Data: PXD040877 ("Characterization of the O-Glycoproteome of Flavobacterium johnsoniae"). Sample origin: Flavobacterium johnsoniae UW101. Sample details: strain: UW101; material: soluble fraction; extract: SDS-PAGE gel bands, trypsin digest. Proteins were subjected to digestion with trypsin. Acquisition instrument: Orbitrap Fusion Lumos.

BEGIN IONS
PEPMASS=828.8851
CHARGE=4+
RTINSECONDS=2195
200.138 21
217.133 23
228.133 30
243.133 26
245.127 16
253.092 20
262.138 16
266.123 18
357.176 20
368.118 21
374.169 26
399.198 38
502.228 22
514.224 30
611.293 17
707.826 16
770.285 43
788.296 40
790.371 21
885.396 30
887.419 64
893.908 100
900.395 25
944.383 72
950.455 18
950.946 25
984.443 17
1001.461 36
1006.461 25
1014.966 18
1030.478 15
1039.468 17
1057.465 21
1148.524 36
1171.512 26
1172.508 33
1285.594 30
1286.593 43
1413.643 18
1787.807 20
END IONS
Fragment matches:
y2 +DK	262.138
y3 +H	399.198
y4 +D	514.224
y6 +YI	790.371
y7 +P	887.419
y8 +N	1001.461
y9 +F	1148.524
y10 +H	1285.594
y14++	893.908
y16++ +EL	1014.966
b3 +GAH	266.123
b9	788.296
b11 +VG	944.383
b12 +L	1057.465
b13 +N	1171.512
b15 +IE	1413.643
b19++	950.455
y8-NH3	984.443
y14-NH3++	885.396
y16-NH3++	1006.461
b9-H2O	770.285
b12-H2O	1039.468
int LN-CO	200.138
int PF-CO	217.133
int LN	228.133
int IE	243.133
int PF	245.127
int DH	253.092
int NIE	357.176
int DHD	368.118
int PFE	374.169
int PFEQ	502.228
b13 M+1	1172.508
y10 M+1	1286.593
Possible sequences:
* GAHM[Dioxidation]GGGTSVGLNIELPFEQHFNPYIDHDK: 0.85
PTMs: dioxidation on M4
Elemental formula: C146H214N40O47S
Mass error: -5.8 ppm
Matched intensity: 90%
Backbone bonds with an ion: 17 of 29
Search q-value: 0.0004
Protein match: Cytokinin riboside 5'-monophosphate phosphoribohydrolase (Fjoh_4510, A5FBB5)
Order taken from the database: G1-H3, M4-S9, V10-G11, P17-E19, Y25-I26, D29-K30